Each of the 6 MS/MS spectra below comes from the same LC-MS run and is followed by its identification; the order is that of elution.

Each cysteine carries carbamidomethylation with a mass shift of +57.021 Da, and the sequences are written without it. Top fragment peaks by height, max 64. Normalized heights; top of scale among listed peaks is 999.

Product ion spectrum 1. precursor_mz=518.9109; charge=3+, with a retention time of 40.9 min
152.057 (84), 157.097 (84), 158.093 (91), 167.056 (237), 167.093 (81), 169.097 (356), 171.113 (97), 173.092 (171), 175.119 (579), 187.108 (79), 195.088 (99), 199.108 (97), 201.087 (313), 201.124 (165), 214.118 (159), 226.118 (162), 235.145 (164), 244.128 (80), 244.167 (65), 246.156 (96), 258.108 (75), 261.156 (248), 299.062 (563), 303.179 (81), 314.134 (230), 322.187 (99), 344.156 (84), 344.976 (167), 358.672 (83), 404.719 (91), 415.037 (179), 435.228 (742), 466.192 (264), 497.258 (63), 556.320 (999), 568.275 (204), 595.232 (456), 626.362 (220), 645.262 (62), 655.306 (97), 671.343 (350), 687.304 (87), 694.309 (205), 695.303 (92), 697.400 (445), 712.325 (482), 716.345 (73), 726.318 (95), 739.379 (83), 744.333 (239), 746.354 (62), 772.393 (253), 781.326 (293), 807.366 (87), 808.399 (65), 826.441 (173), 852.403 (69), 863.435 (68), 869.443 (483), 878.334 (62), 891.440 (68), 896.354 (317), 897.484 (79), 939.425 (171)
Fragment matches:
712.325	y7
261.156	y2
744.333	b7
568.275	y5
235.145	a2
655.306	y6
726.318	b7-H2O
695.303	y7-NH3
244.128	y2-NH3
Peptide candidates:
* VYGHTDAVGSSGYNK, probable
Mass error: -0.1 ppm; Order not shown by the fragments: V1-A7, S11-Y13, N14-K15

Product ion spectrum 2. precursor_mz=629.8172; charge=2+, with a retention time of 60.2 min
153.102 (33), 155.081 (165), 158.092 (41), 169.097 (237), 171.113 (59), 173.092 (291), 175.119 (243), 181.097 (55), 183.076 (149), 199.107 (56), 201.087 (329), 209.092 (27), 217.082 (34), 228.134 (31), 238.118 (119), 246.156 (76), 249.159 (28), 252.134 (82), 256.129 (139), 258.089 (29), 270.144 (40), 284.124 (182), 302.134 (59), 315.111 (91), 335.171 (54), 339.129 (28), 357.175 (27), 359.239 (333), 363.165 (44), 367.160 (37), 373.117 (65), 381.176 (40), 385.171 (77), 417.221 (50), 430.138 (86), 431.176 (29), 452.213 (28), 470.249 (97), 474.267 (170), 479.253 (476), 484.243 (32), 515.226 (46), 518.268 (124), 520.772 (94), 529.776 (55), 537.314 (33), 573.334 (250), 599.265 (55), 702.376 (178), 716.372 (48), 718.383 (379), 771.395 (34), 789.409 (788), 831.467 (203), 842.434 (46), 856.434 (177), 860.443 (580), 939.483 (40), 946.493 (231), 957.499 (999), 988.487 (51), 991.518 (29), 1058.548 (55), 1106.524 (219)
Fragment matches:
957.499	y9
789.409	y7
860.443	y8
479.253	y9^2+
359.239	y3
201.087	b2
173.092	a2
573.334	y5
175.119	y1
169.097	int(PA)
284.124	b3-H2O
702.376	y6
474.267	y4
183.076	b2-H2O
256.129	int(PAS)
238.118	int(PAS-H2O)
470.249	y9-H2O^2+
520.772	y10-H2O^2+
252.134	int(ATP-H2O)
385.171	int(PASE)
246.156	y2
171.113	int(TP-CO)
302.134	b3
199.107	int(TP)
181.097	int(TP-H2O)
599.265	int(PASEVD)
529.776	y10^2+
1058.548	y10
842.434	y8-H2O
158.092	y1-NH3
381.176	b4-H2O
939.483	y9-H2O
270.144	int(ATP)
771.395	y7-H2O
217.082	int(SE)
484.243	int(PASEV)
431.176	int(SEVD)
452.213	b5-H2O
357.175	int(TPAS)
Peptide candidates:
* EATPASEVDIAR, secure
Mass error: -0.2 ppm; Order not shown by the fragments: E1-A2
Probably co-isolated: GPCDLSLTNQR, charge 2, m/z 630.80; its peaks: b2 155.081, b3 315.111, y3 417.221, b4 430.138, y4 518.268, y6 718.383, y7 831.467, y8 946.493, y9 1106.524

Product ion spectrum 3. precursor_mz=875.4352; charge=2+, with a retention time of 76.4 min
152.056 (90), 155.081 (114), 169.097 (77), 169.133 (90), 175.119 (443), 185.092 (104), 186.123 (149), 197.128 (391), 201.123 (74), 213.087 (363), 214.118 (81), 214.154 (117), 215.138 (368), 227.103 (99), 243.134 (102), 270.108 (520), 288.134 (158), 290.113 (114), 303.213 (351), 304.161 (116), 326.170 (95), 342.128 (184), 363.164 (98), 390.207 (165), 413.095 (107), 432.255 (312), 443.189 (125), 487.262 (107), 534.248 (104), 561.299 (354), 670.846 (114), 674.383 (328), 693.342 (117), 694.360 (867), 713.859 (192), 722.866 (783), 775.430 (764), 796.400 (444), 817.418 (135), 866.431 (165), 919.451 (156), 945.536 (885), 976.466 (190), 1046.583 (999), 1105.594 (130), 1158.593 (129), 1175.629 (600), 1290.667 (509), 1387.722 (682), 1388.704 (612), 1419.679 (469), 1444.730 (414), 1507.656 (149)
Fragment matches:
1046.583	y9
945.536	y8
694.360	y12^2+
722.866	y13^2+
775.430	y6
1175.629	y10
270.108	int(GPD)
796.400	y14^2+
1444.730	y13
197.128	int(LT-H2O)
215.138	int(LT)
213.087	int(PD)
561.299	y4
303.213	y2
674.383	y5
432.255	y3
713.859	y13-H2O^2+
342.128	int(PDE)
866.431	p-H2O^2+
288.134	b3-H2O
1158.593	y10-NH3
155.081	int(GP)
185.092	int(PD-CO)
243.134	int(LE)
363.164	b4
Peptide candidates:
* ASFGPDETGLTLEERK, secure
Mass error: -1.3 ppm; Order not shown by the fragments: A1-S2, P5-D6, G9-L10, R15-K16

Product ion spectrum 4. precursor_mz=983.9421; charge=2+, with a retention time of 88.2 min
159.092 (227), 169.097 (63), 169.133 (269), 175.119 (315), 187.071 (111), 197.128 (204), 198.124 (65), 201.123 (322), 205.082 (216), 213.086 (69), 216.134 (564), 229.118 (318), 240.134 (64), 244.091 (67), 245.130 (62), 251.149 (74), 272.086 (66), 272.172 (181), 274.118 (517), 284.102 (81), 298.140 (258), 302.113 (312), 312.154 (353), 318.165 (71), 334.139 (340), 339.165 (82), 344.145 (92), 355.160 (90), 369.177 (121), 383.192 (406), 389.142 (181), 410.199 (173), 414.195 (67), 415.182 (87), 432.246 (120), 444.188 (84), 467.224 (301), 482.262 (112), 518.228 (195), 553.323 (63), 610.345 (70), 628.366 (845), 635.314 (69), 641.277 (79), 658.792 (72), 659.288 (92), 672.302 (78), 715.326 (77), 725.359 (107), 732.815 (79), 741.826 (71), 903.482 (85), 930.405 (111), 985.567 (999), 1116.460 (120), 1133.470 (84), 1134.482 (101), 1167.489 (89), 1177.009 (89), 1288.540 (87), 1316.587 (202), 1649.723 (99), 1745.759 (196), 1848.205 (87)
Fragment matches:
274.118	a2
334.139	int(FAD)
302.113	b2
159.092	immonium W
205.082	y2
1316.587	b12
1745.759	b16-NH3
389.142	b3
930.405	b17-H2O^2+
187.071	y2-H2O
1649.723	b15
659.288	b12^2+ iso1
344.145	int(DID)
415.182	y4-H2O
284.102	b2-H2O
658.792	b12^2+
318.165	y3
414.195	int(PTNT)
Peptide candidates:
* DWSKPTNTSGNQFADIDA, probable
Mass error: -0.4 ppm; Order not shown by the fragments: D1-W2, K4-Q12, F13-D15, D17-A18

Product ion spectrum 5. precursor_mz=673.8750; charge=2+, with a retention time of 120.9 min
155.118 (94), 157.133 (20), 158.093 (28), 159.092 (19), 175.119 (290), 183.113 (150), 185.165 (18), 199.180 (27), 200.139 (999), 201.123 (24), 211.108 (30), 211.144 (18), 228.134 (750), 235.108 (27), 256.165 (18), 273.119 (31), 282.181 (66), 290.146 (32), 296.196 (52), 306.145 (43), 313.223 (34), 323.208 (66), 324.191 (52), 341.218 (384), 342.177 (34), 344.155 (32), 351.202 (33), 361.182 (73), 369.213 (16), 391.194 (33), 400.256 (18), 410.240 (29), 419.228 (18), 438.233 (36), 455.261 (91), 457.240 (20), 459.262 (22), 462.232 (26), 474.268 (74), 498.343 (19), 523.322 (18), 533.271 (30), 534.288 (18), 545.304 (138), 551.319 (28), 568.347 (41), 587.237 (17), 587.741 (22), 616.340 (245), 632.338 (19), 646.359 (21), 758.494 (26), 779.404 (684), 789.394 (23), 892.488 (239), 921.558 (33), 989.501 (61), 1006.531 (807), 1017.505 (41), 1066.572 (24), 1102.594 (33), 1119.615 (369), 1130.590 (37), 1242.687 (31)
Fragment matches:
200.139	a2
1006.531	y9
228.134	b2
779.404	y7
341.218	b3
1119.615	y10
175.119	y1
616.340	y6
892.488	y8
545.304	y5
455.261	b4
474.268	y4
361.182	y3
323.208	b3-H2O
989.501	y9-NH3
324.191	b3-NH3
306.145	int(YAA)
568.347	b5
438.233	b4-NH3
313.223	a3
1102.594	y10-NH3
344.155	y3-NH3
290.146	y2
273.119	y2-NH3
211.108	b2-NH3
158.093	y1-NH3
551.319	b5-NH3
235.108	int(YA)
462.232	int(NIYA)
457.240	y4-NH3
256.165	int(AAL)
419.228	int(IYAA)
Peptide candidates:
* NLINIYAALADR, secure
Mass error: +0.0 ppm; Order not shown by the fragments: N1-L2

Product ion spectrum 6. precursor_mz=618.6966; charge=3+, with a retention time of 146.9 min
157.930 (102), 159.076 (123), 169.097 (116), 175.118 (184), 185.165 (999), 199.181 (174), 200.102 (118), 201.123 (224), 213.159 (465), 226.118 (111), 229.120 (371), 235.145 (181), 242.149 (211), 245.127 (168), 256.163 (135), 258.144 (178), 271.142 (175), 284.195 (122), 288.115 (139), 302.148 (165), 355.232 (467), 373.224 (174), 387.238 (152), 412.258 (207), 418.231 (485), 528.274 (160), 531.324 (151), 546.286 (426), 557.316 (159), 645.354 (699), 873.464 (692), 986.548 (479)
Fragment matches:
185.165	a2
645.354	y6
873.464	y8
418.231	y4
986.548	y9
355.232	b4
213.159	b2
546.286	y5
242.149	int(VAA)
258.144	y2-H2O
271.142	int(QAA)
245.127	int(PF)
302.148	int(GPF)
528.274	y5-H2O
256.163	int(AAL)
284.195	b3
200.102	int(QA)
Peptide candidates:
* IVAALGPFVLDLVQAAEK, probable
Mass error: +0.9 ppm; Order not shown by the fragments: I1-V2, L5-V9, D11-L12, A15-K18

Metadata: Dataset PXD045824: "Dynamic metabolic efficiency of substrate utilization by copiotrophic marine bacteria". The study's record names Alteromonas macleodii and Ruegeria pomeroyi DSS-3. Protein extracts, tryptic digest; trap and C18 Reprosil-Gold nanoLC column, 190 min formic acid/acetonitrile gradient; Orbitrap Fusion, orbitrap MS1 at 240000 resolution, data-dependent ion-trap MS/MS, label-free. Proteins were subjected to digestion with trypsin. The instrument used was Orbitrap Fusion.